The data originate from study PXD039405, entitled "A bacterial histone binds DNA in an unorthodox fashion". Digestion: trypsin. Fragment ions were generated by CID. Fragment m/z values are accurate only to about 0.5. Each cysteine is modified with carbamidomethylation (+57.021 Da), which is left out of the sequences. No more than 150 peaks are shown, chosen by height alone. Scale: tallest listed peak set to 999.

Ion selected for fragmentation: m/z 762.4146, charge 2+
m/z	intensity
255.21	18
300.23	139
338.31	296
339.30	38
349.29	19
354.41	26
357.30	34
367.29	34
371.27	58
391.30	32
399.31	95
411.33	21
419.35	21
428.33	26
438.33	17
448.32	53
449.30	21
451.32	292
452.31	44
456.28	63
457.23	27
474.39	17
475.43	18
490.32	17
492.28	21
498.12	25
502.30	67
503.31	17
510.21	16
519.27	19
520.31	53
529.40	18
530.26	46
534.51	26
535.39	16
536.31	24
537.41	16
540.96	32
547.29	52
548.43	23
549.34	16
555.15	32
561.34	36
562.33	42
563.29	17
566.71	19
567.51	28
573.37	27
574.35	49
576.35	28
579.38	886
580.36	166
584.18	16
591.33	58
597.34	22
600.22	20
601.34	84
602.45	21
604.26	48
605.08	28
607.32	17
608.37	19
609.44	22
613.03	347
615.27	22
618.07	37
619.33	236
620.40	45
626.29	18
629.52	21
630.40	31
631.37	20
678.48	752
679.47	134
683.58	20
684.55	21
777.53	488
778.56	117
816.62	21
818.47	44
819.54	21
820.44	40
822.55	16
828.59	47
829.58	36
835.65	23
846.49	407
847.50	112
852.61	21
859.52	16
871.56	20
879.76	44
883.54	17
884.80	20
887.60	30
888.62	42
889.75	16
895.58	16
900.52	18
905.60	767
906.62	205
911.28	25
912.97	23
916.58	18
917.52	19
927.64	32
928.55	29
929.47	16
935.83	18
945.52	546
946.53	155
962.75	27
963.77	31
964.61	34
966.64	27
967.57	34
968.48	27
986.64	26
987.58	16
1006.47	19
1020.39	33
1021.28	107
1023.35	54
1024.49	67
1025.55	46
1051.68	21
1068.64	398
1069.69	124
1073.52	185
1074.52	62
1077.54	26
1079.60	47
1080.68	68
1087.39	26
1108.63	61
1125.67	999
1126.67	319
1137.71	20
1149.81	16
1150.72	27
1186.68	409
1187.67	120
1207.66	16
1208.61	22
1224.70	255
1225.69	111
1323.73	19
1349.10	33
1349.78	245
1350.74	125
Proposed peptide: AEVVGYQVVQIYR, 99%
Formula: C70H110N18O20
Precursor mass error: +0.2 ppm
Bond coverage: 10 of 12
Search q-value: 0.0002
Source protein: Uncharacterized protein (B9G79_17200, A0A1Z3NCK9)
Position in protein: 48-60
Organism: Bdellovibrio bacteriovorus
Peaks accounted for: 1125.67 -> y9, 579.38 -> y4, 905.60 -> y7, 678.48 -> y5, 945.52 -> b9, 777.53 -> y6, 1186.68 -> b11, 846.49 -> b8, 1068.64 -> y8, 613.03 -> y10++, 1126.67 -> y9 isotope, 338.31 -> y2, 451.32 -> y3, 1224.70 -> y10, 1349.78 -> b12, 619.33 -> b6, 906.62 -> y7 isotope, 1073.52 -> b10, 580.36 -> y4 isotope, 946.53 -> b9 isotope, 300.23 -> b3, 679.47 -> y5 isotope, 1350.74 -> b12 isotope, 1069.69 -> y8 isotope, 1187.67 -> b11 isotope, 778.56 -> y6 isotope, 847.50 -> b8 isotope, 1225.69 -> y10 isotope, 399.31 -> b4, 601.34 -> b6-H2O, 456.28 -> b5, 1074.52 -> b10 isotope, 1108.63 -> y9-NH3, 371.27 -> a4, 620.40 -> b6 isotope, 452.31 -> y3 isotope, 562.33 -> y4-NH3, 561.34 -> y4-H2O, 927.64 -> b9-H2O, 457.23 -> b5 isotope, 428.33 -> a5, 602.45 -> b6-H2O isotope, 563.29 -> y4-NH3 isotope